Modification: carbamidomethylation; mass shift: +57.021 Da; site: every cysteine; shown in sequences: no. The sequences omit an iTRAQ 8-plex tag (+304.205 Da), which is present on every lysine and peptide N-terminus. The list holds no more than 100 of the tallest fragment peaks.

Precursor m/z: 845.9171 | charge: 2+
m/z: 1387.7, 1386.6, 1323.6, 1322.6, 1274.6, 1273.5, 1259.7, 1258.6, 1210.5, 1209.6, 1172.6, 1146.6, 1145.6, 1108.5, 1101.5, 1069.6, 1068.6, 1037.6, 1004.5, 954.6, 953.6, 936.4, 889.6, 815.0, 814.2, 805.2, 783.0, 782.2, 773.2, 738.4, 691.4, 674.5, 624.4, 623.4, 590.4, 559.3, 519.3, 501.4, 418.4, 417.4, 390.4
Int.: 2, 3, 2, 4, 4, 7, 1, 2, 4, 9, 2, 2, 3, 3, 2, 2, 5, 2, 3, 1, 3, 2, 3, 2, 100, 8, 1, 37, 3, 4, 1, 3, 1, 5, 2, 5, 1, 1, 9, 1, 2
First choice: ITATM(+15.99)DDM(+15.99)LSTR (90%)
Modifications: oxidation on M5 and oxidation on M8 | Theoretical neutral mass: 1689.8220 Da | Mass error: -1.4 ppm | Share of listed intensity explained: 19% | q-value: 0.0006 | From protein: AT-rich interaction domain 1A (Arid1a, D4A3E3) | Protein positions: 1913-1924 | Observed mass: 1689.820 Da | Stretches of unproven order: T2-A3, T4-D6, M8-R12
Explained peaks:
mz,ion
623.4,y5
738.4,y6 +D
1273.5,y11
418.4,b1 +I
590.4,b3 +TA
953.6,b6 +TM(+15.99)D
1068.6,b7 +D
501.4,b2-H2O
674.5,b4-NH3
390.4,a1
624.4,y5+i
954.6,b6+i
1069.6,b7+i
1274.6,y11+i

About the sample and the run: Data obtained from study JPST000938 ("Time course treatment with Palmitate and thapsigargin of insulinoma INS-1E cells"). This sample is of Rattus rattus origin. The sample: material: INS-1E insulinoma cells; strain: INS-1E. Proteins were digested with trypsin. Run on LTQ Orbitrap Velos, fragmented with CID. MS2 resolution: low (0.5 m/z tolerance).